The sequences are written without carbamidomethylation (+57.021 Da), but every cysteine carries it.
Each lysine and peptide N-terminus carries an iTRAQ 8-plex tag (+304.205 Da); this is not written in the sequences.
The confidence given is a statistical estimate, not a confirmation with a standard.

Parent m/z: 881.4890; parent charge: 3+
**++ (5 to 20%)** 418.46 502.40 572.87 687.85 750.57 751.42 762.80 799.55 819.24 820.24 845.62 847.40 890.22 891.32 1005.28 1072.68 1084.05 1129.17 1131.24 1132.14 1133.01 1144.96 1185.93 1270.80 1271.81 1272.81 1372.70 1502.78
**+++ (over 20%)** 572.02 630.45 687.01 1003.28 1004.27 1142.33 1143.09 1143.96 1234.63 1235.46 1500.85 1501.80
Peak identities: {"1142.33": "y10", "572.02": "y10²⁺", "890.22": "b6", "1003.28": "b7 +I", "502.40": "b7²⁺", "1131.24": "b8 +Q", "630.45": "b9²⁺ +Q", "1372.70": "b10 +L", "687.01": "b10²⁺", "1500.85": "b11 +Q", "750.57": "b11²⁺", "799.55": "b12²⁺ +P", "1234.63": "b20²⁺", "819.24": "y7 or b5", "891.32": "b6 iso1", "1004.27": "b7 iso1", "1501.80": "b11 iso1"}
First choice: ISGQEAIQQLQPPEDGLFLVR (confidence 90%)
Modified residues: only the fixed ones
Molecular formula: C111[13C]7H192N31[15N]O36
Precursor mass error: +2.6 ppm
Share of listed intensity explained: 57%
Cleavages seen: 8 of 20
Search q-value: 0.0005
From protein: Megakaryocyte-associated tyrosine-protein kinase (Matk, P41243)
Protein positions: 86-106

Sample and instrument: The sample under study is from Rattus rattus. Experimental condition: material: INS-1E insulinoma cells; strain: INS-1E. Peptides were generated by digestion with trypsin. Instrument and fragmentation method: LTQ Orbitrap Velos, CID. Fragments were measured at unit resolution, so match them within 0.5 m/z.